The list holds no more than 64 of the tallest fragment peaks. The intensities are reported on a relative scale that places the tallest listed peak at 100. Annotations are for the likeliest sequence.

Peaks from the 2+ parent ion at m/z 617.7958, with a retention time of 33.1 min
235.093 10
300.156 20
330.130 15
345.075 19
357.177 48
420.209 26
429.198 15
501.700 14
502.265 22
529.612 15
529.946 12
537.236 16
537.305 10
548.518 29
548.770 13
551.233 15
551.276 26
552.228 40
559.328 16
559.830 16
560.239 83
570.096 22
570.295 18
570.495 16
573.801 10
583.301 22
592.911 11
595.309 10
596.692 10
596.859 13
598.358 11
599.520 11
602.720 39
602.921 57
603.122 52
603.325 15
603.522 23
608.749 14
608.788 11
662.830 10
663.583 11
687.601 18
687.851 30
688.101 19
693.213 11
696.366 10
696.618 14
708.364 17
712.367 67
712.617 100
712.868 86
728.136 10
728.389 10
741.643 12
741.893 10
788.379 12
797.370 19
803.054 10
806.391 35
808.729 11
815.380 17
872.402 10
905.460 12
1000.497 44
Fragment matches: y2 (235.093), y4 (420.209), y8 (806.391), y9 (905.460), b3 (330.130), b4 (429.198), b8 (815.380), b9 (872.402), b10 (1000.497), b11^2 (551.276), y8-H2O (788.379), b8-H2O (797.370), precursor-H2O^2 (608.788)
Shortlist: {"DDVVGETVGKTD": "99%"}
Mods: none
Precursor mass error: +3.7 ppm
Cleavages seen: 6 of 11
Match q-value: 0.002
Source protein: Microtubule-associated protein 4 (MAP4, P27816)
Measured neutral mass: 1233.577 Da

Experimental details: This one is from Homo sapiens. CUSA fluid centrifuged and pooled; 50 µg protein diluted in 0.1% formic acid and filtered through a 10 kDa FASP device; filtrate lyophilized and analysed undigested by nanoLC C18, Orbitrap Elite positive ESI, top-20 CID DDA. Conditions of this sample: material: CUSA fluid from tumor core; clinical group: recurrent glioblastoma; extract: <10 kDa filtrate, intact peptides (FASP); pooling: pooled across patients. Protease digestion: not performed. Analysis was carried out on LTQ Orbitrap Elite.